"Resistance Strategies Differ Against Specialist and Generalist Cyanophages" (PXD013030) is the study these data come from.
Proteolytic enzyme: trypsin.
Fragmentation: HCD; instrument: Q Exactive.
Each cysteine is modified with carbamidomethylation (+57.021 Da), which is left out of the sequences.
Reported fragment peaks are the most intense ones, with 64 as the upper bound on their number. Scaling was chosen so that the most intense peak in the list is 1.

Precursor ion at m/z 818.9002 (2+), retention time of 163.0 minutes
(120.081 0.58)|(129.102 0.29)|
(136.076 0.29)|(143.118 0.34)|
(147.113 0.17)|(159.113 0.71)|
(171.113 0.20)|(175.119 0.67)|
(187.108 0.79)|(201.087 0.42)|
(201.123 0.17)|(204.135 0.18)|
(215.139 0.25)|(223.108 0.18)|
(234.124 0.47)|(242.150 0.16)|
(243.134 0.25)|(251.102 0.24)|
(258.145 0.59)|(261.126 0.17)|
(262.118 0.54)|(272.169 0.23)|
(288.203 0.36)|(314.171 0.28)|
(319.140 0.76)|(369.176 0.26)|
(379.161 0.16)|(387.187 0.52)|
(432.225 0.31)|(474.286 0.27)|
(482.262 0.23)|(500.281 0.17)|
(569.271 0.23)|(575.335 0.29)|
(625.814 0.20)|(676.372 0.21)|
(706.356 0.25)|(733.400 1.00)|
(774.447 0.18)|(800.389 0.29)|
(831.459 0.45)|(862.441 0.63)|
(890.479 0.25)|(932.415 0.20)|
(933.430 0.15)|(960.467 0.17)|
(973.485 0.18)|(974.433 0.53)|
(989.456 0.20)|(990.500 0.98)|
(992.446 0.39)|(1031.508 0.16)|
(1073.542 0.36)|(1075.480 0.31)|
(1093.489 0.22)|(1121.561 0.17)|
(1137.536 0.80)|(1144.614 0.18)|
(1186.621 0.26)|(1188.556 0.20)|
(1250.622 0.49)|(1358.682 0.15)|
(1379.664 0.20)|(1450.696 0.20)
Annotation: y1 +R (175.12), y2 +L (288.20), y3 +W (474.29), y4 +T (575.34), y5 +T (676.37), y6 +G (733.40), y7 +E (862.44), y8 +Q (990.50), y9 +M(ox) (1137.54), y9^2+ (569.27), y10 +L (1250.62), y10^2+ (625.81), y11 +E (1379.66), y12 +A (1450.70), b2 +SV (187.11), b3 +A (258.15), b4 +E (387.19), y9-CH4SO (1073.54), y10-CH4SO (1186.62), b4-H2O (369.18), b5-H2O (482.26), a2 (159.11), int VA-CO (143.12), int VA (171.11), int AE (201.09), int EL-CO (215.14), int EL (243.13), int LM(ox) (261.13), int AEL (314.17)
Proposed sequence: SVAELM(ox)QEGTTWLR
ID confidence: confident, 99%
Modified residues: oxidation on M6
Formula: C70H113N19O24S
Calculated monoisotopic mass: 1635.7927 Da
Share of listed intensity explained: 56%
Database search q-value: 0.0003
Observed mass: 1635.786 Da
Order taken from the database: S1-V2